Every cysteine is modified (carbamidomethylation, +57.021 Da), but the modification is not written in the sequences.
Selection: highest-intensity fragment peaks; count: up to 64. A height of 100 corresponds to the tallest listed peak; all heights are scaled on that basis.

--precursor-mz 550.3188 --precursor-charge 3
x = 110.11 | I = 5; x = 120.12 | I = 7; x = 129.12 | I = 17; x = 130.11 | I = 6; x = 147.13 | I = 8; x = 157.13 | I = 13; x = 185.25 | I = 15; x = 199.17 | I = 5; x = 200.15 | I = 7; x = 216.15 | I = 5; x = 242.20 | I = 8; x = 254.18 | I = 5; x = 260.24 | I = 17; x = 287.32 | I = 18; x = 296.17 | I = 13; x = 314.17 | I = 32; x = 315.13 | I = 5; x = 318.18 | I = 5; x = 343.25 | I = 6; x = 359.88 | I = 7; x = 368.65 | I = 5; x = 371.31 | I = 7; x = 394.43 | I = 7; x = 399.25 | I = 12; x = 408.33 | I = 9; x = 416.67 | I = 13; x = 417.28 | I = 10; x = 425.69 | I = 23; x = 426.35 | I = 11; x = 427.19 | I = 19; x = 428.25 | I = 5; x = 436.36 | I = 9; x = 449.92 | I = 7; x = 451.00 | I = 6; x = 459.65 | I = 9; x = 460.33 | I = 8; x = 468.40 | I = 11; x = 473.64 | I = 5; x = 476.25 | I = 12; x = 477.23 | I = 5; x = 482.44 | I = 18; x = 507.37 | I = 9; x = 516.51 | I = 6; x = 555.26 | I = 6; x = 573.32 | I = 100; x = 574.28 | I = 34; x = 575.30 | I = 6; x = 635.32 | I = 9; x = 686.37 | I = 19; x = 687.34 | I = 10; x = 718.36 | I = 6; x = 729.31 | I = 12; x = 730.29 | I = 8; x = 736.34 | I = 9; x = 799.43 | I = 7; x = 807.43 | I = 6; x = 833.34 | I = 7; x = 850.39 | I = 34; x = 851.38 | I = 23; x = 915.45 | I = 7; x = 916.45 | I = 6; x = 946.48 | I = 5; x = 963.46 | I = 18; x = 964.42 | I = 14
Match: KGHIAGATNLLPSEIK [very strong, 99%]
Mods: none
Theoretical neutral mass: 1647.9308 Da
Explained intensity: 60%
Precursor neutral mass: 1647.935 Da
Identified fragments: 110.11 is immonium H; 129.12 is y1-H2O+; 147.13 is y1+; 242.20 is y2-H2O+; 254.18 is b5++; 260.24 is y2+; 287.32 is y5++; 318.18 is b7++; 368.65 is b8++; 416.67 is b9-H2O++; 425.69 is b9++; 436.36 is b4+; 476.25 is y4+; 482.44 is b10++; 507.37 is b5+; 555.26 is y5-H2O+; 573.32 is y5+; 574.28 is y5+ iso1; 635.32 is b7+; 686.37 is y6+; 687.34 is y6+ iso1; 718.36 is b8-H2O+; 736.34 is b8+; 799.43 is y7+; 850.39 is b9+; 851.38 is b9+ iso1; 946.48 is b10-NH3+; 963.46 is b10+; 964.42 is b10+ iso1

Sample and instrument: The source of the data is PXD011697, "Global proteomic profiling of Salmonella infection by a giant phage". In terms of species, the sample is from Salmonella phage SPN3US. Sample details: material: cells; medium: M9CA medium with glucose. The peptides result from digestion with trypsin. The mass spectrometer used for acquisition was Orbitrap Fusion Lumos. MS2 resolution: low (0.5 m/z tolerance).